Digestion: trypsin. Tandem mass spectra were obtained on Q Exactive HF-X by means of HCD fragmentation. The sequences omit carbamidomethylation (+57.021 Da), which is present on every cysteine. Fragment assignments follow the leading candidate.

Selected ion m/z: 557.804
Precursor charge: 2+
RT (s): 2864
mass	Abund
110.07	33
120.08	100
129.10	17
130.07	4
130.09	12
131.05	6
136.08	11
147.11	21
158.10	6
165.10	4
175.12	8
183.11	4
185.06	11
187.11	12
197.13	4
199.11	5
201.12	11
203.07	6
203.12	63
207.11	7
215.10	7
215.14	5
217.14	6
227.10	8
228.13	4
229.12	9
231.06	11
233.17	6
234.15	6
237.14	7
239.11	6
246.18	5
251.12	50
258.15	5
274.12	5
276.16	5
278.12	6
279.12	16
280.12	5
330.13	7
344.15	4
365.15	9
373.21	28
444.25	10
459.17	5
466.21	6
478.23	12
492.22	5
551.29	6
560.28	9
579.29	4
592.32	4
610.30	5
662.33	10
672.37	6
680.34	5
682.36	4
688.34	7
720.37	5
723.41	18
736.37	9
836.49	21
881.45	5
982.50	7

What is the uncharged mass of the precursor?
From (m/z − 1.00728) × 2 we get 1113.593 Da.

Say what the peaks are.
- imm(F), 120.08
- y1-H2O, 129.10
- y1-NH3, 130.09
- imm(Y), 136.08
- y1, 147.11
- y2, 246.18
- a2, 251.12
- b2, 279.12
- int SYN, 365.15
- int ISYN, 478.23
- y6, 723.41
- y7, 836.49

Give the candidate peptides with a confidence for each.
#1 FMISYNLVK | very strong

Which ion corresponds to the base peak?
The ion imm(F) gives the peak at m/z 120.08; it corresponds to the immonium ion of phenylalanine.

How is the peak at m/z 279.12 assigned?
The ion b2 accounts for m/z 279.12: the first 2 residues (FM), charge 1+.

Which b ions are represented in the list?
b2.

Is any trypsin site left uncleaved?
Missed cleavages: none.